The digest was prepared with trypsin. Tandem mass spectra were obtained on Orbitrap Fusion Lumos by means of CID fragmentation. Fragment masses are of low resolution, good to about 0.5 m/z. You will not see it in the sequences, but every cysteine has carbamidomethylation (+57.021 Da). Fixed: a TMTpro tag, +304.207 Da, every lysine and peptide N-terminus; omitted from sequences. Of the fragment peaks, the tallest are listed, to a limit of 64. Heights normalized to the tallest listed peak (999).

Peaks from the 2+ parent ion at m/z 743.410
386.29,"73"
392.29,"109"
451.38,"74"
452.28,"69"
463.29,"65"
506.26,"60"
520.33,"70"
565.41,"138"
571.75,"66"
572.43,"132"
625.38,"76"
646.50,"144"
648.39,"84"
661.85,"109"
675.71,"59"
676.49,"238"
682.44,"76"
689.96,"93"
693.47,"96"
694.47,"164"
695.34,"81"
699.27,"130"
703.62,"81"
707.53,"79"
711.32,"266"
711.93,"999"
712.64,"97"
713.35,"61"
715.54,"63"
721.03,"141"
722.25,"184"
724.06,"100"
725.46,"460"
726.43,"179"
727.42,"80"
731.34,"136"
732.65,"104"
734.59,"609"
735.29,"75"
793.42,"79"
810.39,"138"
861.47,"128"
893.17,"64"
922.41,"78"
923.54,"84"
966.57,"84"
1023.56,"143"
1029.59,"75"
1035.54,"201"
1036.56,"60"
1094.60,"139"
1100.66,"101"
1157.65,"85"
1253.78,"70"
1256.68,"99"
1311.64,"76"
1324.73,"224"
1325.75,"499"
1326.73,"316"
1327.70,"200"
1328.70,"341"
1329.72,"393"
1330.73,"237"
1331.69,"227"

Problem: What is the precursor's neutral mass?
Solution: It is 1484.805 Da, since (m/z − 1.00728) × 2 gives that value.

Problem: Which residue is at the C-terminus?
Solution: R (arginine).

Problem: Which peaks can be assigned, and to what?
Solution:
386.29,y4
392.29,b1
463.29,b2
520.33,b3
625.38,y7
648.39,a5
676.49,b5
682.44,y8
734.59,prec-H2O++
793.42,y10-NH3
810.39,y10
861.47,b8
966.57,y12
1023.56,y13
1029.59,b10
1094.60,y14
1100.66,b11
1157.65,b12
1311.64,b14

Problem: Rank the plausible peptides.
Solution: SAGGVAGGPAAGPGR [very strong, 99%]

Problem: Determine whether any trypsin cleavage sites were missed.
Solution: None present.

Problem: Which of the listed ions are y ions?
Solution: y4, y7, y8, y10, y12, y13 and y14.